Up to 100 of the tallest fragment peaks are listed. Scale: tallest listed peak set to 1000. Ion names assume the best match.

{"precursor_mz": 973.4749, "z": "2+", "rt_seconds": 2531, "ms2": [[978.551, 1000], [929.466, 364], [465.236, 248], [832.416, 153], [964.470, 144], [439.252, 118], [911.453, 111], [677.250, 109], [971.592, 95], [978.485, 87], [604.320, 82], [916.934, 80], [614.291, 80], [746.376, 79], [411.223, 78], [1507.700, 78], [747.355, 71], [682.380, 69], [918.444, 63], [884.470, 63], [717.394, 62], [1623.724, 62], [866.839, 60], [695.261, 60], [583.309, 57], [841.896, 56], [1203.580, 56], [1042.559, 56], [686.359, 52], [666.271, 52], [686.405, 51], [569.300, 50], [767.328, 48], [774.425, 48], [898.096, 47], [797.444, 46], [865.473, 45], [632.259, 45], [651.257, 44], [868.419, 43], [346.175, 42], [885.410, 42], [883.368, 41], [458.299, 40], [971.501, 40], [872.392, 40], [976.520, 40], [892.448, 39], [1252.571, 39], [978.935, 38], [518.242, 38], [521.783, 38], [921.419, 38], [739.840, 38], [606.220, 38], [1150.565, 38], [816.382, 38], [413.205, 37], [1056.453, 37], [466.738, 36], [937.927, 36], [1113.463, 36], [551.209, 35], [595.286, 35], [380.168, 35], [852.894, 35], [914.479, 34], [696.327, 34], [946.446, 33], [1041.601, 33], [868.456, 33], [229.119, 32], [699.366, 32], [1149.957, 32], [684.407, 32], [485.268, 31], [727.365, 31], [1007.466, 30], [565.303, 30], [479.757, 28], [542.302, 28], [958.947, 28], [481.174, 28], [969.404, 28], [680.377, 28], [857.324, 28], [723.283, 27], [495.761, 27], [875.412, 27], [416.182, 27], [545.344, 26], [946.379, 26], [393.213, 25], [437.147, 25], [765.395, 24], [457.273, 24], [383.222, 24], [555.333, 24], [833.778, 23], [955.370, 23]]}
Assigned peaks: 746.376 y_6; 918.444 y_8 +GD; 1507.700 y_15; 868.419 y_17^2 +LN(deam); 916.934 y_18^2 +P; 439.252 b_4; 583.309 b_6 +GS; 797.444 b_8 +LT; 884.470 b_9 +S; 565.303 b_6-H2O; 964.470 p-H2O^2
Shortlist:
* LPLN(deam)GSLTSGSGDQNSELR | 50%
Neutral mass: 1944.935 Da

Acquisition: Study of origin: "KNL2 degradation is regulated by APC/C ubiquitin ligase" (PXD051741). The biological material was derived from Arabidopsis thaliana. Sample details: extract: IgG bead affinity purification, in-gel tryptic digest. The proteins had been digested by trypsin. Spectra were acquired on maXis.